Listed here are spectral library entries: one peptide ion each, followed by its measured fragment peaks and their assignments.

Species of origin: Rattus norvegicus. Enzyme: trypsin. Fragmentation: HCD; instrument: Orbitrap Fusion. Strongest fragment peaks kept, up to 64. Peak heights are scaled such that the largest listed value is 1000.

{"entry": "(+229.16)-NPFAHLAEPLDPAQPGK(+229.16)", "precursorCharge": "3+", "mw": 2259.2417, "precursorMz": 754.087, "x": [120.080, 136.076, 141.102, 159.091, 169.097, 173.149, 175.119, 181.108, 183.149, 185.092, 186.123, 188.159, 209.092, 211.144, 213.087, 216.098, 223.155, 227.102, 230.170, 230.176, 233.165, 248.181, 251.150, 261.159, 262.118, 272.175, 280.674, 284.124, 297.156, 315.260, 316.219, 320.703, 326.171, 343.254, 344.213, 365.239, 376.277, 384.167, 384.722, 398.719, 433.298, 441.265, 442.323, 453.225, 455.262, 463.309, 490.780, 530.351, 555.301, 560.361, 588.335, 631.378, 641.383, 658.410, 659.373, 729.447, 732.409, 768.437, 796.432, 826.500, 845.494, 909.516, 980.554, 1109.596], "RelativeIntensity": [93, 37, 41, 83, 50, 44, 30, 35, 92, 45, 32, 45, 33, 34, 47, 32, 29, 39, 572, 34, 79, 191, 37, 38, 48, 29, 45, 30, 93, 42, 50, 42, 170, 52, 281, 36, 311, 32, 211, 596, 159, 107, 30, 29, 160, 46, 89, 941, 57, 450, 318, 135, 124, 39, 1000, 47, 58, 99, 215, 130, 57, 65, 47, 35], "label": ["immonium F", "", "PA-CO internal", "", "PA internal", "", "", "", "PL-CO internal", "DP-CO internal", "", "", "EP-H2O internal", "PL internal", "DP internal", "", "HL-CO internal", "EP internal", "intact tag", "", "", "", "HL internal", "", "", "", "", "DPA internal", "PAQ internal", "", "a1", "", "PLD internal", "", "b1", "", "y1", "", "", "b5^2+", "y2", "b2", "", "PFAH internal", "b6^2+", "", "b7^2+", "y3", "b8^2+", "", "b3", "a4", "y4-NH3", "y4", "b4", "y5", "", "a5", "b5", "y6", "", "b6", "b7", "b8"]}
Certainty: 99%

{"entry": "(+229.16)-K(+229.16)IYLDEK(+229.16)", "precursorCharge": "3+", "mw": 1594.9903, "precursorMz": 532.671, "x": [136.075, 173.149, 175.119, 176.159, 188.159, 230.170, 247.196, 248.180, 249.159, 280.220, 294.217, 296.674, 329.181, 336.762, 350.268, 350.760, 367.229, 376.276, 410.297, 418.294, 429.303, 430.300, 432.291, 433.309, 474.836, 487.307, 488.833, 497.347, 505.318, 510.355, 542.388, 543.385, 545.845, 546.347, 546.395, 559.433, 587.428, 596.871, 610.868, 619.874, 620.345, 683.921, 700.512, 706.449, 710.930, 718.938, 719.440, 719.939, 721.443, 733.429, 863.575, 896.492, 933.561, 934.561, 936.570, 1009.576, 1091.686, 1208.709, 1263.723, 1279.747, 1281.742, 1283.745, 1285.764, 1287.759], "RelativeIntensity": [99, 60, 58, 75, 69, 1000, 85, 111, 55, 462, 485, 60, 48, 546, 91, 355, 101, 296, 77, 414, 92, 116, 477, 100, 113, 71, 138, 50, 668, 53, 51, 76, 54, 763, 46, 53, 172, 53, 93, 228, 366, 209, 84, 70, 103, 49, 719, 846, 632, 312, 73, 316, 108, 108, 99, 257, 153, 50, 55, 228, 241, 87, 163, 176], "label": ["immonium Y", "", "", "", "", "intact tag", "", "", "", "", "b1^2+", "", "", "", "", "b2^2+", "", "y1", "", "", "", "", "b3^2+", "", "", "y2-H2O", "b4^2+", "", "y2", "", "", "", "", "b5^2+", "", "a1", "b1", "", "b6^2+", "", "y3", "", "b2", "", "", "", "", "", "", "y4", "b3", "y5", "", "", "", "y6", "b5", "", "", "", "", "", "", ""]}
Certainty: 99%

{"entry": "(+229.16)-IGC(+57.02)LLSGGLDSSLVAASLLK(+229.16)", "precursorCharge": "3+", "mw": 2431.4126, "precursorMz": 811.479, "x": [143.118, 157.061, 171.113, 173.128, 185.165, 201.123, 202.082, 203.066, 212.103, 229.118, 230.170, 248.181, 254.077, 270.145, 272.088, 286.140, 287.171, 315.166, 315.259, 337.199, 343.161, 343.255, 367.162, 376.276, 393.741, 400.276, 412.183, 428.252, 430.193, 437.257, 456.763, 485.274, 489.360, 494.279, 532.312, 550.821, 560.307, 599.329, 602.445, 645.397, 651.851, 673.391, 677.356, 689.477, 758.481, 760.514, 786.475, 831.551, 845.510, 855.497, 873.507, 912.518, 930.529, 930.619, 987.550, 1072.639, 1100.635, 1215.661, 1302.692, 1353.704, 1361.730, 1371.714, 1389.725, 1502.810], "RelativeIntensity": [78, 48, 54, 70, 42, 50, 77, 44, 40, 56, 392, 41, 70, 42, 43, 72, 44, 65, 42, 53, 163, 105, 46, 919, 148, 48, 50, 79, 227, 107, 202, 91, 1000, 249, 63, 67, 382, 85, 290, 152, 52, 709, 42, 455, 106, 336, 964, 389, 50, 55, 491, 42, 216, 146, 887, 66, 215, 214, 75, 48, 46, 332, 120, 41], "label": ["GL-CO internal", "", "GL internal", "LS-CO internal", "", "LS internal", "SGG internal", "DS internal", "", "LD internal", "intact tag", "", "", "", "", "GLD internal", "", "LSGG internal", "a1", "", "GGLD internal", "b1", "", "y1", "", "b2", "", "", "", "", "", "", "y2", "", "a3", "", "b3", "", "y3", "a4", "", "b4", "", "y4", "a5", "y5", "b5", "y6", "a6", "b6-H2O", "b6", "b7-H2O", "b7", "y7", "b8", "a9", "b9", "b10", "b11", "", "a12", "b12-H2O", "b12", "b13"]}
Certainty: 99%

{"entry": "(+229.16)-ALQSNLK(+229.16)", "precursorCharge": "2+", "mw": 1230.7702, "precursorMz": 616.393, "x": [173.149, 175.156, 176.159, 181.598, 186.153, 188.159, 218.150, 230.170, 230.176, 242.150, 248.181, 273.212, 289.207, 301.207, 313.244, 370.230, 376.276, 386.297, 414.292, 431.318, 443.225, 473.329, 483.313, 489.361, 514.356, 542.351, 544.366, 546.255, 574.251, 584.360, 601.388, 603.403, 607.388, 607.880, 629.383, 646.410, 659.340, 660.342, 672.427, 687.334, 688.337, 690.435, 695.393, 698.404, 715.431, 725.416, 743.426, 744.411, 801.467, 818.494, 828.515, 856.510, 874.520, 914.552, 931.578, 984.522, 1002.615, 1056.628, 1059.637, 1073.571, 1073.654, 1076.577, 1076.662, 1077.659], "RelativeIntensity": [41, 23, 50, 28, 67, 81, 22, 1000, 52, 27, 305, 178, 24, 403, 22, 29, 359, 98, 254, 37, 21, 145, 20, 116, 64, 215, 103, 46, 79, 35, 50, 86, 21, 54, 120, 23, 105, 110, 24, 36, 46, 186, 73, 22, 46, 24, 203, 32, 45, 103, 38, 64, 37, 21, 105, 33, 83, 44, 27, 63, 166, 71, 125, 142], "label": ["", "", "", "", "", "", "", "intact tag", "", "LQ internal", "", "a1", "", "b1", "", "", "y1", "a2", "b2", "", "LQSN internal", "", "", "y2", "a3", "b3", "", "", "", "", "a4", "y3", "precursor-H2O^2+", "precursor-NH3^2+", "b4", "", "", "", "y4-H2O", "", "", "y4", "", "", "a5", "b5-H2O", "b5", "", "y5-NH3", "y5", "a6", "b6", "", "y6-NH3", "y6", "", "", "", "", "", "", "", "", ""]}
Certainty: 99%

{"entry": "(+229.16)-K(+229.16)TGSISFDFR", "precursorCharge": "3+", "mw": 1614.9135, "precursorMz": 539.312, "x": [120.081, 136.076, 158.092, 161.023, 175.119, 188.160, 190.098, 207.113, 230.170, 235.108, 247.197, 248.181, 280.221, 294.218, 305.161, 321.156, 322.188, 330.745, 344.742, 350.135, 361.211, 373.253, 402.772, 416.769, 429.304, 459.314, 473.311, 492.252, 493.201, 494.833, 502.830, 507.822, 516.827, 575.289, 576.364, 590.362, 593.300, 611.883, 638.870, 647.374, 647.875, 671.316, 712.373, 717.339, 729.403, 729.902, 731.406, 740.369, 832.530, 848.380, 919.417, 920.417, 922.426, 923.424, 928.453, 1029.500, 1136.616, 1137.615, 1139.624, 1140.622, 1299.668, 1301.668, 1305.689, 1307.684], "RelativeIntensity": [208, 69, 91, 22, 242, 21, 87, 33, 217, 34, 28, 33, 60, 33, 111, 40, 1000, 40, 21, 23, 37, 43, 140, 195, 21, 172, 109, 48, 41, 26, 46, 72, 191, 28, 52, 29, 106, 28, 21, 27, 416, 33, 35, 27, 60, 76, 61, 66, 25, 26, 59, 82, 45, 62, 30, 43, 59, 70, 48, 50, 32, 35, 25, 27], "label": ["immonium F", "", "y1-NH3", "", "y1", "", "", "SF-CO internal", "intact tag", "SF internal", "", "", "", "b1^2+", "y2-NH3", "", "y2", "", "b2^2+", "SFD internal", "", "b3^2+", "", "b4^2+", "", "", "b5^2+", "", "", "", "", "b6-H2O^2+", "b6^2+", "", "", "b7^2+", "", "", "b8-H2O^2+", "", "b8^2+", "y5", "", "", "", "", "", "", "b4", "", "", "", "", "", "y8", "y9", "", "", "", "", "", "", "", ""]}
Certainty: 99%